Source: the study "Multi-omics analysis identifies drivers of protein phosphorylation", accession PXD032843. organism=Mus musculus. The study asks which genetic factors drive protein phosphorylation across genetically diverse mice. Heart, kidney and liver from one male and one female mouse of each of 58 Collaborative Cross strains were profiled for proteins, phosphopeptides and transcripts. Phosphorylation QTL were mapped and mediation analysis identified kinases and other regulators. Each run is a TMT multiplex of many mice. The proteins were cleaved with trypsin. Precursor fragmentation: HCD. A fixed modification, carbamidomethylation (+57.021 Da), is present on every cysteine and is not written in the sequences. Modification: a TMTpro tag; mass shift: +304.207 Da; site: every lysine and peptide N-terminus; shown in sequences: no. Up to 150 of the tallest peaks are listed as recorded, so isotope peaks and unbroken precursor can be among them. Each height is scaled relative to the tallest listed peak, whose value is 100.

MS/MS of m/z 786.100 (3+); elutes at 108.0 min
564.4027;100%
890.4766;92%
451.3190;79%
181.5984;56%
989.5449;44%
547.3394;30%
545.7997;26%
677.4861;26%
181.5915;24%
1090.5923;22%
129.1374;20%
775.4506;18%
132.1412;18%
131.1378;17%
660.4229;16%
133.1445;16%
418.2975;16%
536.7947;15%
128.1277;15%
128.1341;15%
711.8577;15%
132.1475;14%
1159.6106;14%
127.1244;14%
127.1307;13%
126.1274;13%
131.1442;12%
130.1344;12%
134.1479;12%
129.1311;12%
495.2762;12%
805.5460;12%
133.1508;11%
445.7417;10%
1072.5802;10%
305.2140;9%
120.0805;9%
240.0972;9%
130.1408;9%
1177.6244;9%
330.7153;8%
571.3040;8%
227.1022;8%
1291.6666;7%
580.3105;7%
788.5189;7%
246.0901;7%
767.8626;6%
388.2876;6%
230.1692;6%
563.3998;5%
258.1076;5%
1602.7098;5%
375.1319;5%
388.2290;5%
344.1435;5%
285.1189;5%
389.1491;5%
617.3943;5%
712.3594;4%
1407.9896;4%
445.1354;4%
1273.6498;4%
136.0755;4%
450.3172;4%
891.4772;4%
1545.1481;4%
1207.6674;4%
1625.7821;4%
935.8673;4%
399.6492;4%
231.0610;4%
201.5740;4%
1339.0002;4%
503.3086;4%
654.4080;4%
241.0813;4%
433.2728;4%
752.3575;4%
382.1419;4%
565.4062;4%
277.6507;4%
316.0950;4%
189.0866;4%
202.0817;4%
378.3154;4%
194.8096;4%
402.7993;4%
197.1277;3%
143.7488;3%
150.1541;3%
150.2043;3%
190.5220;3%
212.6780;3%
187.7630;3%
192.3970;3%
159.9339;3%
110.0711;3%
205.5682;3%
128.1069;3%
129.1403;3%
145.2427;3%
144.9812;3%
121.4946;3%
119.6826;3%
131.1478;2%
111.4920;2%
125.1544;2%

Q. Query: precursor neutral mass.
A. M = (m/z − 1.00728) × 3 = 2355.278 Da.

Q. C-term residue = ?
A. K, lysine.

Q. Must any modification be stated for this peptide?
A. Nope.

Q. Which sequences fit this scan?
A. LELDDVTSNMEQIIK
Confidence in the match: 99%

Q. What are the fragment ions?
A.
- 126.1274: reporter
- 127.1244: reporter
- 127.1307: reporter
- 128.1277: reporter
- 128.1341: reporter
- 129.1311: reporter
- 129.1374: reporter
- 129.1403: reporter
- 130.1344: reporter
- 130.1408: reporter
- 131.1378: reporter
- 131.1442: reporter
- 131.1478: reporter
- 132.1412: reporter
- 132.1475: reporter
- 133.1445: reporter
- 133.1508: reporter
- 134.1479: reporter
- 189.0866: internal TS
- 202.0817: internal SN
- 231.0610: internal DD
- 240.0972: internal EQ-H2O
- 246.0901: internal NM
- 258.1076: internal EQ
- 305.2140: whole tag
- 344.1435: internal LDD
- 375.1319: internal NME
- 389.1491: internal MEQ
- 418.2975: b1
- 451.3190: y1
- 547.3394: b2
- 564.4027: y2
- 565.4062: y2 isotope
- 660.4229: b3
- 677.4861: y3
- 775.4506: b4
- 788.5189: y4-NH3
- 805.5460: y4
- 890.4766: b5
- 891.4772: b5 isotope
- 989.5449: b6
- 1072.5802: b7-H2O
- 1090.5923: b7
- 1159.6106: b8-H2O
- 1177.6244: b8
- 1273.6498: b9-H2O
- 1291.6666: b9

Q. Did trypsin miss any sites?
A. There are none.

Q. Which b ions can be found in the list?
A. b1, b2, b3, b4, b5, b6, b7, b8 and b9.